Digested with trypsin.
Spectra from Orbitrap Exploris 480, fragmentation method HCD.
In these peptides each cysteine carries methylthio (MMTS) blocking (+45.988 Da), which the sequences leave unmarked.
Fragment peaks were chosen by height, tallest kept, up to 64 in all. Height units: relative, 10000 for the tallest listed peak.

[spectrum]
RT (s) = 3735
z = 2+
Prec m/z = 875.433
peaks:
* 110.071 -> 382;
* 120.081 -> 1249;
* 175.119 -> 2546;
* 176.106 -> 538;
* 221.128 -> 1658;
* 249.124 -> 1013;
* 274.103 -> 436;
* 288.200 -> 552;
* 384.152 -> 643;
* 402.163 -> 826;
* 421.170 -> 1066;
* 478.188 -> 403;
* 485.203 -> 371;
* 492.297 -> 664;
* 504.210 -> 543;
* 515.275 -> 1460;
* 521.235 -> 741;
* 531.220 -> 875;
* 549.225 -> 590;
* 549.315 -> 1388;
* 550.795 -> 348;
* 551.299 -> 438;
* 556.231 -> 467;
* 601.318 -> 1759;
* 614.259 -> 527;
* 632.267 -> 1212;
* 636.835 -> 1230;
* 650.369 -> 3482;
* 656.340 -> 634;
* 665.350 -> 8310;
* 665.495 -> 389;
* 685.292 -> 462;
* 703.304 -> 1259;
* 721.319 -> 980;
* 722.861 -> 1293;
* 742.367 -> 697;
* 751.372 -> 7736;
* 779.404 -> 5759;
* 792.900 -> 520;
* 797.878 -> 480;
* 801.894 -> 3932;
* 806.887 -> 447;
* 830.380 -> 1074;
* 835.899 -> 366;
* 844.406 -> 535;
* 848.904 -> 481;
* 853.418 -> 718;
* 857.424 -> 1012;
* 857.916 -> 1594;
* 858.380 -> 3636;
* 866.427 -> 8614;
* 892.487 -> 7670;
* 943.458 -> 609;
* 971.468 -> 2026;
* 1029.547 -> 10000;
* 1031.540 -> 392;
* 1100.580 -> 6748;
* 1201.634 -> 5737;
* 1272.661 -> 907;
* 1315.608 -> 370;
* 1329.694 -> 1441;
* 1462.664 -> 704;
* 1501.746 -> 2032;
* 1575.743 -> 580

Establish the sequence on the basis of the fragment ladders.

Neutral mass 1748.851 Da (precursor m/z 875.433, 2+).

Start at 19.018 (water plus a proton) and follow the y series from the C-terminus:
y1 175.119: +156.101 = R
y2 288.200: +113.081 = L/I
y4 492.297: +204.097 = possibly F + G
y5 549.315: +57.018 = G
y6 650.369: +101.054 = T
y7 779.404: +129.035 = E
y8 892.487: +113.083 = L/I
y9 1029.547: +137.060 = H
y10 1100.580: +71.033 = A
y11 1201.634: +101.054 = T
y12 1272.661: +71.027 = A
y13 1329.694: +57.033 = G
y15 1501.746: +172.052 = possibly D + G
What is left from the last y ion to MH+: 248.11 = possibly F + T

b series | from N-terminus | start H+ (1.007):
b2 249.124: +248.117 = possibly F + T
b4 421.170: +172.046 = possibly D + G
b5 478.188: +57.018 = G
b6 549.225: +71.037 = A
b8 721.319: +172.094 = possibly A + T
b9 858.380: +137.061 = H
b10 971.468: +113.088 = L/I
b(n) 1315.608: +344.140 = an open gap
b(n) 1462.664: +147.056 = F
b(n) 1575.743: +113.079 = L/I
Spacing between the final b ion and MH+ minus water: 156.11 = R

Given the precursor mass, the b ion at 1315.608 and the y ion at 492.297 break bonds that are 57.04 apart: G

The steps fix [248.117 Da][172.046 Da]GATAHLETGGFLR, where a mass stands for residues that they leave open. Each L may be isoleucine.

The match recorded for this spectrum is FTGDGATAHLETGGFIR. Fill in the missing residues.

248.117 = FT (calculated 248.116)
172.046 = GD (calculated 172.048)
Total: 1748.848 Da calculated, 1748.851 Da from the precursor.

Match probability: 0.99
Fragment ions: immonium H (110.071), immonium F (120.081), y1 (175.119), a2 (221.128), b2 (249.124), int TGD (274.103), y2 (288.200), b4 (421.170), b5 (478.188), y4 (492.297), y9^2 (515.275), a6 (521.235), b6-18 (531.220), b6 (549.225), y5 (549.315), y10^2 (550.795), y10^2 13C (551.299), y11^2 (601.318), b7-18 (632.267), y12^2 (636.835), y6 (650.369), y13-18^2 (656.340), y13^2 (665.350), b8-18 (703.304), b8 (721.319), y14^2 (722.861), y15-18^2 (742.367), y15^2 (751.372), y7 (779.404), y16-18^2 (792.900), y16^2 (801.894), a9 (830.380), b9 (858.380), prec-18^2 (866.427), y8 (892.487), a10 (943.458), b10 (971.468), y9 (1029.547), y10 (1100.580), y11 (1201.634), y12 (1272.661), b14 (1315.608), y13 (1329.694), b15 (1462.664), y15 (1501.746), b16 (1575.743)